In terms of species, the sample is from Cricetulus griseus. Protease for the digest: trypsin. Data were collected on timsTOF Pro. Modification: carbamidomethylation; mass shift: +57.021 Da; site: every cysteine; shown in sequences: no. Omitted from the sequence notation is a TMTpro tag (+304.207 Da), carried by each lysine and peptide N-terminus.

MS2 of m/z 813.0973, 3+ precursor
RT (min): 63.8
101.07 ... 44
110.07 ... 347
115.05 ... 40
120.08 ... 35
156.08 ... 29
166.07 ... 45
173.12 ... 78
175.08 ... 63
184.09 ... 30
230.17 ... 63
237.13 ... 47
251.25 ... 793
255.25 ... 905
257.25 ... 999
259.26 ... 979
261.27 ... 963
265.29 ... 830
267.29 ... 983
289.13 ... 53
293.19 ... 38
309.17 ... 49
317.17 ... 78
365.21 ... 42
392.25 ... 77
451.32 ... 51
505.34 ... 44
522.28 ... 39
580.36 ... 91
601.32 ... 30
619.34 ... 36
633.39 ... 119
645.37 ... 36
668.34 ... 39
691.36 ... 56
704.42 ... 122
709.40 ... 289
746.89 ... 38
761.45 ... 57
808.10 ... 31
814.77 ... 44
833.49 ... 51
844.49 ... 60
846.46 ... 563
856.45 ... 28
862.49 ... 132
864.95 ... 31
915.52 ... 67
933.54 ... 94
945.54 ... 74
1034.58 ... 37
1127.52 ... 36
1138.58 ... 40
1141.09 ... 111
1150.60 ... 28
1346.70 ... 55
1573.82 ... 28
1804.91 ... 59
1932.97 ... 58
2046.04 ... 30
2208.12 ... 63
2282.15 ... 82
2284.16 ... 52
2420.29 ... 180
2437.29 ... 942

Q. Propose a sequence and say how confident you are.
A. SLQAGTATDSQQVHEEK, probability 99%

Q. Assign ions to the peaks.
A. 2437.29 parent | 846.46 y4 | 110.07 Imm-H | 709.40 y3 | 862.49 b6 | 704.42 b4 | 633.39 b3 | 933.54 b7 | 580.36 y2 | 392.25 b1 | 945.54 y5 | 915.52 b7-18 | 844.49 b6-18 | 1804.91 y14 | 1932.97 y15 | 761.45 b5 | 1346.70 b11-18 | 451.32 y1 | 101.07 Imm-Q | 505.34 b2 | 1034.58 b8 | 864.95 b14(2+) | 601.32 y7(2+) | 2046.04 y16 | 1573.82 b13-18

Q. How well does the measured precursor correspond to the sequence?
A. Calc. m/z 813.0987, error -1.7 ppm.

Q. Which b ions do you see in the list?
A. b1, b2, b3, b4, b5, b6, b7, b8 and b14.